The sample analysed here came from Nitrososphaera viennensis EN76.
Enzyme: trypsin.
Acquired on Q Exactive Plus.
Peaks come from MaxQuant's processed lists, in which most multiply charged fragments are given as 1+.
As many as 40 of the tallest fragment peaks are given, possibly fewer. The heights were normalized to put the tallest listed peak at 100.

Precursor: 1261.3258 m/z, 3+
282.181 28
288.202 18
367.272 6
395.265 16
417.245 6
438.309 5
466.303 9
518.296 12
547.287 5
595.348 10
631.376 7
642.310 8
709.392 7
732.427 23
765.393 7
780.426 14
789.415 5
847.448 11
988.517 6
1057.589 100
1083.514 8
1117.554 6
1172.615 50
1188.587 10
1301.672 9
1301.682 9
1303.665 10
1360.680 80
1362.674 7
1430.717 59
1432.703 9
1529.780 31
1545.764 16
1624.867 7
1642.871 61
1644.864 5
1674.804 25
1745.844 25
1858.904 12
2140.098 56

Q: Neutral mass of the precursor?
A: Computed: 3780.956 Da. Method: (m/z − 1.00728) × 3.

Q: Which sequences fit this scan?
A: EQLAAEKFAEALEVIPLALAENAGMDPIDTLTELR
Confidence: near certain

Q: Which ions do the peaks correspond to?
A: 282.18 int PLA, 288.20 y2, 395.27 int IPLA, 417.25 y3, 466.30 int PLALA, 518.30 y4, 595.35 int PLALAE, 631.38 y5, 642.31 b6, 732.43 y6, 765.39 b14^2, 847.45 y7, 988.52 b9, 1057.59 y9, 1117.55 b10, 1172.62 y10, 1188.59 b11, 1301.67 b12, 1303.67 y11, 1360.68 y12, 1430.72 b13, 1529.78 b14, 1545.76 y14, 1624.87 b15-18, 1642.87 b15, 1674.80 y15, 1745.84 y16, 1858.90 y17, 2140.10 y20

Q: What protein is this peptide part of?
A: Archaeal thermosome (thsA, A0A060HVX6), residues 437 to 471.

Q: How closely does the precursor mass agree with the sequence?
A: +1.6 ppm, based on a calculated m/z of 1261.3238.